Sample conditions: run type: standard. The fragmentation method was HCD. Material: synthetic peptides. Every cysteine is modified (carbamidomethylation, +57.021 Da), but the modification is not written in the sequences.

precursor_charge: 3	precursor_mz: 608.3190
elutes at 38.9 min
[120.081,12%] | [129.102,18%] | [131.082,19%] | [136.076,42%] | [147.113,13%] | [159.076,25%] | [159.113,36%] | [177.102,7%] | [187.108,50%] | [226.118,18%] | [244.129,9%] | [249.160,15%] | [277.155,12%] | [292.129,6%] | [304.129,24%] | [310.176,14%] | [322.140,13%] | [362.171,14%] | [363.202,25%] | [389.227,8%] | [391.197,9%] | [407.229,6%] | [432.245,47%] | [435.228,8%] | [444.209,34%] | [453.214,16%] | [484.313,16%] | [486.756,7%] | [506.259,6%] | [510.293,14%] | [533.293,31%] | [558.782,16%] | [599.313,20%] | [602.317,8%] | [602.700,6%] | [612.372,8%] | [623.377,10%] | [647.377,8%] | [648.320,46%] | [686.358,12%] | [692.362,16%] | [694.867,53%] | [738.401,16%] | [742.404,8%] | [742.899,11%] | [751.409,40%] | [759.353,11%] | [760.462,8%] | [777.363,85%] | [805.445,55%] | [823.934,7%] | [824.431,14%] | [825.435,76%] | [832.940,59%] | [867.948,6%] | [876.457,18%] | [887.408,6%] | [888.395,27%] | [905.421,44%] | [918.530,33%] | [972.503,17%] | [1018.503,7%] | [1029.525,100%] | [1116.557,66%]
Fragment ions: y1 +K = 147.11 | y4 +PST = 432.25 | y5 +T = 533.29 | y6 +D = 648.32 | y7 +E = 777.36 | y8 +Q = 905.42 | y8²⁺ = 453.21 | y9 +L = 1018.50 | y12²⁺ +KEL = 694.87 | y13²⁺ +I = 751.41 | y14²⁺ +Y = 832.94 | y15²⁺ +S = 876.46 | b2 +AS = 159.08 | b3 +Y = 322.14 | b4 +I = 435.23 | b6 +KE = 692.36 | b7 +L = 805.45 | b8 +L = 918.53 | y1-H2O = 129.10 | y7-H2O = 759.35 | y8-H2O = 887.41 | y8-NH3 = 888.40 | y8-H2O²⁺ = 444.21 | y12-NH3²⁺ = 686.36 | y13-H2O²⁺ = 742.40 | y13-NH3²⁺ = 742.90 | y14-H2O²⁺ = 823.93 | y14-NH3²⁺ = 824.43 | y15-NH3²⁺ = 867.95 | b3-H2O = 304.13 | a2 = 131.08 | a4 = 407.23 | parent-H2O³⁺ = 602.32 | internal YI-CO = 249.16 | internal YI = 277.16 | internal IKEL = 484.31 | immonium Y = 136.08
Assignment: ASYIKELLQEDTPSTK (prob. 99%)
PTMs: none; Monoisotopic mass: 1821.9360 Da; Precursor mass error: -0.5 ppm; Share of listed intensity explained: 61%; Precursor neutral mass: 1821.935 Da; Residues whose order the peaks leave open: K5-E6, P13-T15